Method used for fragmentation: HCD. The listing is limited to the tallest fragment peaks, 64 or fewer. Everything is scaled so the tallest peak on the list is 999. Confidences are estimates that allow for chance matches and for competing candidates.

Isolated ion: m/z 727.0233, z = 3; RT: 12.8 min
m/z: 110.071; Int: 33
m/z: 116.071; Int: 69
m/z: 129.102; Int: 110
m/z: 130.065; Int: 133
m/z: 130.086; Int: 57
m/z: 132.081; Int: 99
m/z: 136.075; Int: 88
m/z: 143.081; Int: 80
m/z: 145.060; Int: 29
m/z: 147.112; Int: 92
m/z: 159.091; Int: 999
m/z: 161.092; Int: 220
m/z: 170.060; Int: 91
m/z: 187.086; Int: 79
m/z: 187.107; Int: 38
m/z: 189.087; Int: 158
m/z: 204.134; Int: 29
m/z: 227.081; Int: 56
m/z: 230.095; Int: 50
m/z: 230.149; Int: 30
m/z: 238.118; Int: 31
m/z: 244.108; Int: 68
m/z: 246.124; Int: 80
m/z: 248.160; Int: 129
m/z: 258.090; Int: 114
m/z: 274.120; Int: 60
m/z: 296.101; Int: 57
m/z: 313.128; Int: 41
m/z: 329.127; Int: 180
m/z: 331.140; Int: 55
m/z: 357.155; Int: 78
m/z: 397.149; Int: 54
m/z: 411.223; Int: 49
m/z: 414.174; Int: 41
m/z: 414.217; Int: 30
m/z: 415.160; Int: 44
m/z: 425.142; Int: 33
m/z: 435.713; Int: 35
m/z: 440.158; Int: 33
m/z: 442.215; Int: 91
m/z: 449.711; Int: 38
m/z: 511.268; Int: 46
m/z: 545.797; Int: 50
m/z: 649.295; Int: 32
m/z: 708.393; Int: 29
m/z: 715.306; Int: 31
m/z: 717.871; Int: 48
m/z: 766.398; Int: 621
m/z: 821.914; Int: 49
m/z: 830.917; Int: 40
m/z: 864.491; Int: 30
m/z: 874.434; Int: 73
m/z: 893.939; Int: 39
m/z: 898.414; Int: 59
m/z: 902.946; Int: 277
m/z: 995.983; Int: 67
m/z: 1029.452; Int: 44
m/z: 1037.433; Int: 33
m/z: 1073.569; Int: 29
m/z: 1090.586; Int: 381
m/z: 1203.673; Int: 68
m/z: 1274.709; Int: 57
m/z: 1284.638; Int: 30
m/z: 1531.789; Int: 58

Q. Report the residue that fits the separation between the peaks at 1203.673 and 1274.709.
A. The difference is 71.036, which corresponds to alanine (A), residue mass 71.037.

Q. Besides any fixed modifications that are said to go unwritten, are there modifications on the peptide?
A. Yes. Modification(s): carbamidomethylation on C8.

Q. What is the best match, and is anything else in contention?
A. TSWGSEPC(+57.02)ALPERPSLYTK
Certainty: near certain
Other possibilities: none in contention

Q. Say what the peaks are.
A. 116.071 (y2-NH3++), 129.102 (y1-H2O), 130.086 (y1-NH3), 136.075 (imm. Y), 145.060 (int GS), 147.112 (y1), 159.091 (imm. W), 161.092 (a2), 189.087 (b2), 230.095 (int PC(+57.02)-CO), 230.149 (y2-H2O), 244.108 (int WG), 246.124 (int SW-CO), 248.160 (y2), 258.090 (int PC(+57.02)), 274.120 (int SW), 313.128 (int SWG-H2O), 329.127 (int PC(+57.02)A), 331.140 (int SWG), 357.155 (b3-H2O), 411.223 (y3), 414.174 (b4-H2O), 545.797 (y9++), 708.393 (y6), 717.871 (y12++), 766.398 (y13++), 821.914 (y14-H2O++), 830.917 (y14++), 864.491 (y7), 874.434 (y15++), 893.939 (y16-H2O++), 902.946 (y16++), 995.983 (y17++), 1073.569 (y9-NH3), 1090.586 (y9), 1203.673 (y10), 1274.709 (y11), 1531.789 (y13)

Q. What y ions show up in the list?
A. y1, y2, y3, y6, y7, y9, y10, y11, y12, y13, y14, y15, y16 and y17.

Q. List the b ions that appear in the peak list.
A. b2.

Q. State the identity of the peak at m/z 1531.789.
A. Assignment for m/z 1531.789: y13, i.e. the last 13 residues (PCALPERPSLYTK), charge 1+.

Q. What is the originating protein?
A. Prostate-specific antigen (KLK3, P07288), residues 227 to 245.